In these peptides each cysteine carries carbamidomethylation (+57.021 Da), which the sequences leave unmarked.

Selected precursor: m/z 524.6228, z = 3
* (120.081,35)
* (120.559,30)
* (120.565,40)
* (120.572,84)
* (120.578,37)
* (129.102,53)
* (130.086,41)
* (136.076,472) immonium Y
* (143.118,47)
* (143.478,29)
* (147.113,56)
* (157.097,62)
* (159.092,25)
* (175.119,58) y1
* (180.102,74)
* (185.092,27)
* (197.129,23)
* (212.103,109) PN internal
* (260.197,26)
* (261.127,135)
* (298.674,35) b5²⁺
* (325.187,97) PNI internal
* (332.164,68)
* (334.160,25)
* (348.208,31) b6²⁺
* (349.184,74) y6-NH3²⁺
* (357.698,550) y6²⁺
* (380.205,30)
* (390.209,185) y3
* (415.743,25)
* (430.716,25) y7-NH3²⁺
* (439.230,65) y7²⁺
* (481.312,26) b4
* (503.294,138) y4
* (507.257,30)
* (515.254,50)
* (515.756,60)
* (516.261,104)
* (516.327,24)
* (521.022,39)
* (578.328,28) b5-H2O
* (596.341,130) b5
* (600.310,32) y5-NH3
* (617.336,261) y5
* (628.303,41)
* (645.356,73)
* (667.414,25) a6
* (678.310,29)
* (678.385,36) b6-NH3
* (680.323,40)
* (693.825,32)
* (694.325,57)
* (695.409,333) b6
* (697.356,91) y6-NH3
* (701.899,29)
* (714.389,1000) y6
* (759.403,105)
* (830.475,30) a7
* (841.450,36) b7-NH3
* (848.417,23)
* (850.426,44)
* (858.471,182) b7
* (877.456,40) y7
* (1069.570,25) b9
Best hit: [+26.0157]-VKNLDVYPNISQR
P(correct): 55%
Lower-ranked matches: -

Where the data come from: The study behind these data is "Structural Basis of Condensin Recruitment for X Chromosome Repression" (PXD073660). Source organism: Caenorhabditis elegans. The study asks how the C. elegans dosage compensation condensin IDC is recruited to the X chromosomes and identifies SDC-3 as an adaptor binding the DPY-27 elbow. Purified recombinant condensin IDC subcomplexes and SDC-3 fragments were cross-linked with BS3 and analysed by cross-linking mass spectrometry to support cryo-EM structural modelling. Enzyme: trypsin. Spectra from Orbitrap Ascend.